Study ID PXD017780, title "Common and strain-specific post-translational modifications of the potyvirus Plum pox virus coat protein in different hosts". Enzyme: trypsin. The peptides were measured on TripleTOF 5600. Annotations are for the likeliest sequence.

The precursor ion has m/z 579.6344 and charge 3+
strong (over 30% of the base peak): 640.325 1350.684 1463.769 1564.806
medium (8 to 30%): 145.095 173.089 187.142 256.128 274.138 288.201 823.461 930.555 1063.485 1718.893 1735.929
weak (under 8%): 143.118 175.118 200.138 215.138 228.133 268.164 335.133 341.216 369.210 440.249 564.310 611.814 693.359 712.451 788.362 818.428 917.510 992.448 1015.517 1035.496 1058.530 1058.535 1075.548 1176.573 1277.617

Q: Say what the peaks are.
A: 1350.684 (y11); 1564.806 (y13); 1463.769 (y12); 640.325 (y10++); 288.201 (y2); 145.095 (a2); 173.089 (b2); 256.128 (b3-H2O); 274.138 (b3); 187.142 (TI-CO internal); 1058.530 (y8-NH3); 1075.548 (y8); 369.210 (b4-H2O); 215.138 (TI internal); 564.310 (y4); 818.428 (y14++); 611.814 (y9++); 175.118 (y1); 440.249 (b5-H2O); 693.359 (y5)

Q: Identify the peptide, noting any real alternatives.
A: TATIAGFPEREFELR
Reliability: 99%
Competing matches: none close

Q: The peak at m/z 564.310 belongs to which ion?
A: The annotation at m/z 564.310 is y4, which stands for the last 4 residues (FELR), charge 1+.